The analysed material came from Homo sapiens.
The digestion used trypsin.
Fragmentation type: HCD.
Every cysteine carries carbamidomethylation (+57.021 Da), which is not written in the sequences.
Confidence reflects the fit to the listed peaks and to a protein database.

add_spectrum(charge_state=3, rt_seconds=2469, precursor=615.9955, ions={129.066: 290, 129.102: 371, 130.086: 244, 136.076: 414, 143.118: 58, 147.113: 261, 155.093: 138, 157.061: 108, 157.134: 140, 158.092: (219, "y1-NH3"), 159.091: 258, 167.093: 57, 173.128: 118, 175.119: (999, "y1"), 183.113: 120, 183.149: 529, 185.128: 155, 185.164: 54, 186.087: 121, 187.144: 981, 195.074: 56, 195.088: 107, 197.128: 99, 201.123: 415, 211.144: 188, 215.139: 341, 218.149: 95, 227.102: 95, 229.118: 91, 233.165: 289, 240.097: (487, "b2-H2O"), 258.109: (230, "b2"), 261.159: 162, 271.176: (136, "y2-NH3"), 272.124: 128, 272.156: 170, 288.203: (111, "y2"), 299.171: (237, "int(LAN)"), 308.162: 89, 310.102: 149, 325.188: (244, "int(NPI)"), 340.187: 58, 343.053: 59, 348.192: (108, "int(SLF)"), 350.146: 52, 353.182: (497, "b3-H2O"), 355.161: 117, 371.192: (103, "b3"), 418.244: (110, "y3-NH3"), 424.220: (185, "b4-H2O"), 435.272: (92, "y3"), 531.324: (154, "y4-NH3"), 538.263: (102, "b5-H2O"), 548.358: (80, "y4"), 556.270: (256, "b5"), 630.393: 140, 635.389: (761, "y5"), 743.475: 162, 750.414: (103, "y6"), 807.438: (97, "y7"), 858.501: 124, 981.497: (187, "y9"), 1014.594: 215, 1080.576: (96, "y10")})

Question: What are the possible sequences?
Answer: EQLANPIVSSGN[Deamidated]SLFLR, 99%

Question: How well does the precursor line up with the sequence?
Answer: The deviation from the calculated m/z of 615.9950 is +0.8 ppm.

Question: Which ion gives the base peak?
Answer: Peak m/z 175.119 -> y1: the last residue (R), charge 1+.

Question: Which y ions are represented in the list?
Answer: y1, y2, y3, y4, y5, y6, y7, y9 and y10.

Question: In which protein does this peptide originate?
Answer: Cubilin (CUBN, O60494), residues 1584 to 1600.